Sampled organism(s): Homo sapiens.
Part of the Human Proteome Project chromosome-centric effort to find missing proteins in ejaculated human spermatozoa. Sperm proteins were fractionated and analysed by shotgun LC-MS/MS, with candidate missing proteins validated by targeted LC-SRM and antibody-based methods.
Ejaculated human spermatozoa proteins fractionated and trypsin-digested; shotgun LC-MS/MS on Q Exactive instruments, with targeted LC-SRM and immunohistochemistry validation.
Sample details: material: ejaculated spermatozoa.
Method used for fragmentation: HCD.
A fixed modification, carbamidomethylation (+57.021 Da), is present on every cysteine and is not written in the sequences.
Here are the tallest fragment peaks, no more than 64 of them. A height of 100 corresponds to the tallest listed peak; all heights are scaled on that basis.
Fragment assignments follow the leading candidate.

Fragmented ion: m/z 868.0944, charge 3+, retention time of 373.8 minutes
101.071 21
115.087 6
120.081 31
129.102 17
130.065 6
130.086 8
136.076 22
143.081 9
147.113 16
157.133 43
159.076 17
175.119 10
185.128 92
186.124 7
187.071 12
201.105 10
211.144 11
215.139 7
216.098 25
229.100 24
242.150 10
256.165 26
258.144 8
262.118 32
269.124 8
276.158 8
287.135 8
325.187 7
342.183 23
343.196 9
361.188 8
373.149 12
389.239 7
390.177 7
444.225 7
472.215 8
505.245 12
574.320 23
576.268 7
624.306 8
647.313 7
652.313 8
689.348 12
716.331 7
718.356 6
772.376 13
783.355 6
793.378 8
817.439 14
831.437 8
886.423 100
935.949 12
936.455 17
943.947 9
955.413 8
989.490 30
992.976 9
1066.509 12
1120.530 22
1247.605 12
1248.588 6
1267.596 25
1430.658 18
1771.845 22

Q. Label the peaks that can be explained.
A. y1 +K 147.11, y2 +E 276.16, y3 +L 389.24, y5 +GQ 574.32, y6 +D 689.35, y7 +K 817.44, y9 +GD 989.49, y10 +M 1120.53, y11 +F 1267.60, y12 +Y 1430.66, y13++ +L 772.38, y15 +PM 1771.85, y15++ 886.42, y16++ +V 935.95, y17++ +N 992.98, y18++ +F 1066.51, b2 +IA 185.13, b3 +A 256.17, b4 +S 343.20, b8 831.44, y1-H2O 129.10, y1-NH3 130.09, y2-H2O 258.14, b4-H2O 325.19, a2 157.13, internal-AA-CO 115.09, internal-AA 143.08, internal-AS 159.08, internal-PM-CO 201.11, internal-SQ 216.10, internal-PM 229.10, internal-QL 242.15, internal-FN 262.12, internal-ASQ-H2O 269.12, internal-ASQ 287.14, internal-PML 342.18, internal-FNV 361.19, internal-QFN 390.18, internal-PMLY 505.25, internal-PMLYF 652.31, internal-PMLYFM 783.36, imm. Q 101.07, imm. F 120.08, imm. Y 136.08, y16++ isotope 936.46

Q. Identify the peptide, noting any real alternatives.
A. IAASQFNVPMLYFMGDKDGQLEK [99%]

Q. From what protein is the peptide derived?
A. A-kinase anchor protein 4 (AKAP4, Q5JQC9), residues 781 to 803.

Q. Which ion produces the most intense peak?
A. The signal at m/z 886.423 corresponds to y15++, namely the last 15 residues (PMLYFMGDKDGQLEK), charge 2+.

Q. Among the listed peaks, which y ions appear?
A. y1, y2, y3, y5, y6, y7, y9, y10, y11, y12, y13, y15, y16, y17 and y18.

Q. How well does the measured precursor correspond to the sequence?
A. Theory gives m/z 868.0942; the error is then +0.2 ppm.